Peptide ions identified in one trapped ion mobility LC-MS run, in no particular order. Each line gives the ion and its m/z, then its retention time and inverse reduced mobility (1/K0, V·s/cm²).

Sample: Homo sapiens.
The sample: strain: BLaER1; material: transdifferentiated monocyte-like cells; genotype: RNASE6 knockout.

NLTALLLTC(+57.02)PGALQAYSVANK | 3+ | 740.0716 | 86.5 min | 0.995
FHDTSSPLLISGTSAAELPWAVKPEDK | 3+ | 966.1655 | 77.3 min | 1.132
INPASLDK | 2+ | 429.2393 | 17.6 min | 0.759
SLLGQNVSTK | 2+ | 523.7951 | 24.6 min | 0.859
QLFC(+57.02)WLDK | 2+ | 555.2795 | 68.9 min | 0.868
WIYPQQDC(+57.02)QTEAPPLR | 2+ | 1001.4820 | 60.5 min | 1.150
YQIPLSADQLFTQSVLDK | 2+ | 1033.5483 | 86.5 min | 1.205
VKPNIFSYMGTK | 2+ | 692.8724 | 52.4 min | 0.973
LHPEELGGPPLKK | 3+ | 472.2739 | 22.8 min | 0.789
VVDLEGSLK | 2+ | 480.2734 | 37.2 min | 0.803
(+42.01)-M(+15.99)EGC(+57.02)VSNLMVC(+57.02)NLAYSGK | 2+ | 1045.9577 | 78.4 min | 1.258
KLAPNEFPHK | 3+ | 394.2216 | 11.0 min | 0.715
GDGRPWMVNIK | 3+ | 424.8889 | 43.0 min | 0.766
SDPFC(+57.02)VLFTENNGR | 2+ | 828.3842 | 77.4 min | 1.031
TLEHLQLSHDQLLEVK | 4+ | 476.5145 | 54.4 min | 0.844
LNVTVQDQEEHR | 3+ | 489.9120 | 15.9 min | 0.761
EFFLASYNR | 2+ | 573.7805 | 59.6 min | 0.886
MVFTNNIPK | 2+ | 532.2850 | 42.1 min | 0.868
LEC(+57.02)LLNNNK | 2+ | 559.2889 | 25.5 min | 0.884